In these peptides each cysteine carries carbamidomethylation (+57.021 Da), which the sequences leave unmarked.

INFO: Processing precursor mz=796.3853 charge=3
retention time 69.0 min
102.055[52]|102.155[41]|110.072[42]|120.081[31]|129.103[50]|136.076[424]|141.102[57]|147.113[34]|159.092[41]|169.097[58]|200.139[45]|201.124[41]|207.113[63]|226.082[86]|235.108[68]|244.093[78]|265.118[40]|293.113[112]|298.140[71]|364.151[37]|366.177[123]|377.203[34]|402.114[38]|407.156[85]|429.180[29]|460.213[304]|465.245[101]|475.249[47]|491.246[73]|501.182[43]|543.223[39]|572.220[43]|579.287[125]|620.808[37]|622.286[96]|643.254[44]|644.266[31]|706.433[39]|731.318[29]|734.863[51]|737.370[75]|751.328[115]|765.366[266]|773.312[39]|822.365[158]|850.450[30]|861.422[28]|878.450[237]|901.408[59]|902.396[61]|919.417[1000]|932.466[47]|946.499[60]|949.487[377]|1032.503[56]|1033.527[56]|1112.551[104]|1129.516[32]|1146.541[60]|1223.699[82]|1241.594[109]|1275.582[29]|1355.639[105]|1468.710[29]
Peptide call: DIHVNWIAYENLPAEMNTEK
Assignment confidence: confident
Modifications: none | Formula: C106H159N27O34S | Theoretical neutral mass: 2386.1263 Da | Mass error: +3.2 ppm | Matched intensity: 90% | Cleavages seen: 16 of 19 | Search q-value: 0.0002 | Protein: Uncharacterized protein LOC116295464 (LOC116295464, A0A6P8HUT7) | Measured neutral mass: 2386.134 Da
Peak identities: y1 +K (147.113); y3 +TE (377.203); y4 +N (491.246); y5 +M (622.286); y6 +E (751.328); y7 +A (822.365); y8 +P (919.417); y8(2+) (460.213); y9 +L (1032.503); y10 +N (1146.541); y11 +E (1275.582); b3 +DIH (366.177); b4 +V (465.245); b5 +N (579.287); b6 +W (765.366); b7 +I (878.450); b8 +A (949.487); b8(2+) (475.249); b9 +Y (1112.551); b10 +E (1241.594); b11 +N (1355.639); b12 +L (1468.710); b12(2+) (734.863); y1-18 (129.103); y8-18 (901.408); y8-17 (902.396); y10-17 (1129.516); b7-17 (861.422); b8-17 (932.466); a2 (201.124); a6 (737.370); a7 (850.450); PA-28 internal (141.102); PA internal (169.097); AY-28 internal (207.113); EN-18 internal (226.082); AY internal (235.108); EN internal (244.093); YE-28 internal (265.118); YE internal (293.113); PAE internal (298.140); AYE internal (364.151); YEN internal (407.156); PAEM internal (429.180); PAEMN internal (543.223); PAEMNT internal (644.266); immonium E (102.055); immonium H (110.072); immonium Y (136.076); immonium W (159.092)

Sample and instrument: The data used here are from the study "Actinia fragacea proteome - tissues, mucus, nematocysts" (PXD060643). Source organism: Actinia fragacea. Recorded for this sample: extract: SDT buffer protein extract, trypsin digest. Digested with trypsin. The instrument was Q Exactive HF, and the fragmentation method was HCD.